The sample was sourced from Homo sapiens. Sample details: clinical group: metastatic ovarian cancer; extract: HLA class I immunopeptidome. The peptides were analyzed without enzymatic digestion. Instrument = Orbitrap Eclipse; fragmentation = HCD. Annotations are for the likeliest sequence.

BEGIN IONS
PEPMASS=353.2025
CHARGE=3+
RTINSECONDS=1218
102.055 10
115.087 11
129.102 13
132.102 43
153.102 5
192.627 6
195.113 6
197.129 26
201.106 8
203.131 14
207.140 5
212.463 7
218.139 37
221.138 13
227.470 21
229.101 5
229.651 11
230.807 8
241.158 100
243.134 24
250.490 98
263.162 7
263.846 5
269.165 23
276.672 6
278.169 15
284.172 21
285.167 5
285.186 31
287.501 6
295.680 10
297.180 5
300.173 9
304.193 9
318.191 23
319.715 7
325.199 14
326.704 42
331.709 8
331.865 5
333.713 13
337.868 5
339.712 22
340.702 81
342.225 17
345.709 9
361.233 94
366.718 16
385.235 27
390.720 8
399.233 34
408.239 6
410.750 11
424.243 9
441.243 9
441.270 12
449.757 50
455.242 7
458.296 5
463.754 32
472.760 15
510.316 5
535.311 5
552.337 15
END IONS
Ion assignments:
132.102	y1
192.627	b3++
441.270	b4
221.138	b4++
285.186	b5++
333.713	b6++
399.233	b7++
463.754	b8++
243.134	y2-H2O
424.243	b4-NH3
552.337	b5-NH3
276.672	b5-NH3++
325.199	b6-NH3++
390.720	b7-NH3++
455.242	b8-NH3++
285.167	internal-ARG
342.225	internal-RGK
102.055	E immonium
Proposed peptide: RARGKPMEL, probability 0.99
Chemical formula: C44H80N16O12S | Matched intensity: 24% | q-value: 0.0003 | Source protein: AH receptor-interacting protein (AIP, O00170) | Residues: 54-62 | Stretches of unproven order: R1-R3